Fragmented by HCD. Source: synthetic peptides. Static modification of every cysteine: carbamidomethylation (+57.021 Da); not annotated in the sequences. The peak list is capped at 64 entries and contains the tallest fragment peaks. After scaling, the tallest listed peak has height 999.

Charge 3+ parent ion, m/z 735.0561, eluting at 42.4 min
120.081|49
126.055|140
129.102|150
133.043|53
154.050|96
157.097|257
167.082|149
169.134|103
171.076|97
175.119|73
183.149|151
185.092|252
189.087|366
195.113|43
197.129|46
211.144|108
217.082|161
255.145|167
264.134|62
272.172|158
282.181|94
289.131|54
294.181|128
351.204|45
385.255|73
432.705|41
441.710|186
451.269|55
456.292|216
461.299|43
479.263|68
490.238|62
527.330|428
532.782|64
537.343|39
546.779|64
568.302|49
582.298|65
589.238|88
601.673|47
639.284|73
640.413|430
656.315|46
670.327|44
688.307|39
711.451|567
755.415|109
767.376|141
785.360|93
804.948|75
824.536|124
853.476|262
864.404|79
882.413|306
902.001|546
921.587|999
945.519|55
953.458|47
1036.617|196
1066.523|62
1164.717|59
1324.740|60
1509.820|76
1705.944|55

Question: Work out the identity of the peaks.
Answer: {"y1+": 175.119, "y2+": 272.172, "y3+": 385.255, "y4+": 456.292, "y5+": 527.330, "y6+": 640.413, "y7+": 711.451, "y8+": 824.536, "y9+": 921.587, "y9++": 461.299, "y10+": 1036.617, "y11+": 1164.717, "y12+": 1324.740, "y15+": 1509.820, "y15++": 755.415, "y16++": 804.948, "y17+": 1705.944, "y17++": 853.476, "y18++": 902.001, "y19++": 945.519, "b2+": 217.082, "y2-NH3+": 255.145, "a2+": 189.087, "int. VG-CO": 129.102, "int. VG": 157.097, "int. PS-H2O": 167.082, "int. PV-CO": 169.134, "int. PL-CO": 183.149, "int. PS": 185.092, "int. PP": 195.113, "int. PV": 197.129, "int. PL": 211.144, "int. PLA": 282.181, "int. CK": 289.131, "int. PPV": 294.181, "int. PPVG": 351.204, "int. PPVGGA": 479.263, "int. PLALAA": 537.343, "imm. C(cam)": 133.043}

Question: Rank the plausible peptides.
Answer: SEPSPPVGGACKDPLALAALPR [very high, 99%]

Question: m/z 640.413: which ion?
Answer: Ion: y6+. m/z: 640.413. Corresponds to the last 6 residues (LAALPR), charge 1+.

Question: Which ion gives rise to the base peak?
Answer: The m/z 921.587 peak is y9+, meaning the last 9 residues (PLALAALPR), charge 1+.